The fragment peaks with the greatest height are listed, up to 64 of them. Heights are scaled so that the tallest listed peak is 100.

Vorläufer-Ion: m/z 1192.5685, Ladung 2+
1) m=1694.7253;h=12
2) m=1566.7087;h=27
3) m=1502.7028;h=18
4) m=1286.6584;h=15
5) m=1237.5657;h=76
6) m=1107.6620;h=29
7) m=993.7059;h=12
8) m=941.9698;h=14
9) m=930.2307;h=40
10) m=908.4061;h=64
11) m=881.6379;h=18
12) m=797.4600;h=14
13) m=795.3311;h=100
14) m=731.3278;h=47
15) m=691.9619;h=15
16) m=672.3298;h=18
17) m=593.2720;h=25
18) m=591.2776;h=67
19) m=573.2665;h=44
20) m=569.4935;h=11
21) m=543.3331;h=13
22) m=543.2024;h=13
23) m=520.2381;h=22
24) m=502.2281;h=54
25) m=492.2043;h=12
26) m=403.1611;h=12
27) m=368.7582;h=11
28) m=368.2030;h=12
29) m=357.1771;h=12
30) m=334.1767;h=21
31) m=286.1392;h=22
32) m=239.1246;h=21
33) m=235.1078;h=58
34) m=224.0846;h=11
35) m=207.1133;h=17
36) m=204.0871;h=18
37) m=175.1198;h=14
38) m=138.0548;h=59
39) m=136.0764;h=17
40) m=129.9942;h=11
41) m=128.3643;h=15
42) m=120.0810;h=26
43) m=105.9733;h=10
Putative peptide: SFVADAVQSEIDTLISDEM(ox)AAR
Probability: 0.90
Precursor error: +0.5 ppm | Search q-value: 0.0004 | Protein match: Flagellar attachment zone protein 1 conserved domain-containing protein (TB927.1.4310, Q4GYE7) | Location: 1295-1316 | Protein's organism: Trypanosoma brucei | Measured neutral mass: 2383.122 Da | Order not fixed by the main ion series: S1-F2, A4-D5, V7-Q8, S9-I11, D12-L14, S16-D17, E18-A21
Interpreted peaks: 175.1198 -> y1 +R; 593.2720 -> y5; 795.3311 -> y7 +SD; 908.4061 -> y8 +I; 1237.5657 -> y11 +DTL; 1566.7087 -> y14 +SEI; 235.1078 -> b2 +SF; 334.1767 -> b3 +V; 520.2381 -> b5 +AD; 591.2776 -> b6 +A; 731.3278 -> y7-64; 1286.6584 -> y12-64; 502.2281 -> b5-18; 573.2665 -> b6-18; 672.3298 -> b7-18; 207.1133 -> a2; 286.1392 -> internal VAD; 357.1771 -> internal VADA; 120.0810 -> F immonium

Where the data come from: The sample was sourced from Trypanosoma brucei. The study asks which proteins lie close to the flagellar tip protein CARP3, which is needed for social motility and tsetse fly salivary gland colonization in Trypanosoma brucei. Recorded for this sample: material: cells; time: bloodstream form. Protease used: trypsin. Measured on Q Exactive. Where isotope peaks gave a fragment's charge, it was converted to its singly charged m/z.